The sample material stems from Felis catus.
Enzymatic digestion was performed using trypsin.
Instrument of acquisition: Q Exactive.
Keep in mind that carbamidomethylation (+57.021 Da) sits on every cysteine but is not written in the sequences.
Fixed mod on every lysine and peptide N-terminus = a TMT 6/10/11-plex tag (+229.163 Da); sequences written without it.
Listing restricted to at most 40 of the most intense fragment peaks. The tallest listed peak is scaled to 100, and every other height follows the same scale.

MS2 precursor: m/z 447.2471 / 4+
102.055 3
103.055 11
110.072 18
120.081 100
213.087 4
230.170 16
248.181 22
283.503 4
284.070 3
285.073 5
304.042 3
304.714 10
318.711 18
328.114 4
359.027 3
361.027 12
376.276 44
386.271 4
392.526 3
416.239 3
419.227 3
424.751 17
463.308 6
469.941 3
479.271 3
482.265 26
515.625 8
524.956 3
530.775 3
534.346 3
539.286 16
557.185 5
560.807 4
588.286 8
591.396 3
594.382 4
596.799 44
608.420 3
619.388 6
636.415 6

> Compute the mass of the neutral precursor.
A neutral mass of 1784.959 Da follows from (m/z − 1.00728) × 4.

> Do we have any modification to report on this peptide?
No, none to report.

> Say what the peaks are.
immonium H 110.072; immonium F 120.081; internal-PD 213.087; cleaved tag 230.170; b5+++ 283.503; b3++ 318.711; internal-PDD 328.114; y1 376.276; b1 386.271; b5-NH3++ 416.239; b5++ 424.751; b6++ 482.265; b7-NH3++ 530.775; b7++ 539.286; internal-PDDND 557.185; b8-NH3++ 588.286; y3 594.382; b8++ 596.799; a3 608.420; b3-NH3 619.388; b3 636.415

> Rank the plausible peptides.
* RLHPDDNDFAK [0.99]